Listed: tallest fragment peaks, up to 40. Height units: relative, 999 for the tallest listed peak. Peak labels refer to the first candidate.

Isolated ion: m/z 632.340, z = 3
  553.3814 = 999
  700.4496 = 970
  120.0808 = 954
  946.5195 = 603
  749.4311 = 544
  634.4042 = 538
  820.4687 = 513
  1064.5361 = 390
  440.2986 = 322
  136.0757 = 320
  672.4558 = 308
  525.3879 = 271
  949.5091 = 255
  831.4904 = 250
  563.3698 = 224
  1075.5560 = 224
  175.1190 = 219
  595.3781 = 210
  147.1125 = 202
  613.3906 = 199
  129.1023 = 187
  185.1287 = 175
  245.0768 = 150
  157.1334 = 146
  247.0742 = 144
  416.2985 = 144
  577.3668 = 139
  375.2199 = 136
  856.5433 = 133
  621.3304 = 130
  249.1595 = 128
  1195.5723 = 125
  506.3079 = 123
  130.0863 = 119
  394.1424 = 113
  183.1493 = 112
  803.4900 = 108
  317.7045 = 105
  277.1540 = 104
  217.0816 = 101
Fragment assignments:
147.1125,y1 +K
416.2985,y3 +LR
563.3698,y4 +F
634.4042,y5 +A
317.7045,y5++
749.4311,y6 +D
375.2199,y6++
820.4687,y7 +A
949.5091,y8 +E
1064.5361,y9 +D
1195.5723,y10 +M
440.2986,b4
553.3814,b5 +L
700.4496,b6 +F
831.4904,b7 +M
946.5195,b8 +D
1075.5560,b9 +E
129.1023,y1-H2O
130.0863,y1-NH3
525.3879,a5
672.4558,a6
803.4900,a7
217.0816,internal-DE-CO
245.0768,internal-DE
247.0742,internal-MD
394.1424,internal-FMD
120.0808,imm. F
Top hit: RGLLLFMDEADAFLRK (confidence 99%)
Modified residues: none
Chemical formula: C86H139N23O23S
Share of listed intensity explained: 81%
Organism: Homo sapiens
Residues the ladder does not order: R1-L4, L14-R15

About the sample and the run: Sample source (organism): Homo sapiens. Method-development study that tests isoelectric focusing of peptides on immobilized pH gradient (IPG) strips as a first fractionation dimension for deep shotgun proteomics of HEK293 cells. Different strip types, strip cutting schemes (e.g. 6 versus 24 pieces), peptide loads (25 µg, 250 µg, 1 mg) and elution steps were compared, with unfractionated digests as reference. Sample conditions: run type: fraction series; strain: HEK293; material: cells; dose: 250 µg peptide; fraction: 05. Enzyme: trypsin. How were the ions fragmented? By HCD.